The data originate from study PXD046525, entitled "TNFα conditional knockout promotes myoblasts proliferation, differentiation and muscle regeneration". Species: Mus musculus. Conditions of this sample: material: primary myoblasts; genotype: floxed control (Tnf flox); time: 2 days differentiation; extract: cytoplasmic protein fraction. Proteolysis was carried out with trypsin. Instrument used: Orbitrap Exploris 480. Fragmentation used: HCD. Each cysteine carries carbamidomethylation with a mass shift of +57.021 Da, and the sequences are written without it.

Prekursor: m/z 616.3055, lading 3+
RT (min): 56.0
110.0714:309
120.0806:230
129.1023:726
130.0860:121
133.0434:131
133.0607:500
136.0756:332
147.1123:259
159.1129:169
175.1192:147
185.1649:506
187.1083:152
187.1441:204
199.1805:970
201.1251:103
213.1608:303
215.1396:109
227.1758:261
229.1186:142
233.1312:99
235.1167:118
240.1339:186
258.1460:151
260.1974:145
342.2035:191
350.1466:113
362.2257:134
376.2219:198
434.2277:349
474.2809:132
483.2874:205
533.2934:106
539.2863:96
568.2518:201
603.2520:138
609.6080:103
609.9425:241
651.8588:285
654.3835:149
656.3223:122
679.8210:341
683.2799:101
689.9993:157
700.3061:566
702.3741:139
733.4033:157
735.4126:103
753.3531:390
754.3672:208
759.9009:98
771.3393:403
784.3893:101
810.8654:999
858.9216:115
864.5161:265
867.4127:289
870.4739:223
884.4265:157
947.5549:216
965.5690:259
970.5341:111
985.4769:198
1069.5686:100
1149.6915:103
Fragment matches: y1 (147.1123), y4 (434.2277), y5 (533.2934), y7 (733.4033), y8 (870.4739), y10 (1069.5686), y12++ (679.8210), y13++ (753.3531), y14++ (810.8654), y15++ (867.4127), b2 (227.1758), b3 (342.2035), y1-H2O (129.1023), y1-NH3 (130.0860), y2-H2O (258.1460), a2 (199.1805), immonium H (110.0714), immonium F (120.0806), immonium C(cam) (133.0434)
Rank 1: LLDFCEAQHSLVSAEK 0.99
Chemical formula: C80H127N21O27S
Calculated monoisotopic mass: 1845.8931 Da
Mass error: +0.8 ppm
Explained intensity: 42%
Backbone bonds with an ion: 10 of 15
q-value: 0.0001
Neutral mass: 1845.895 Da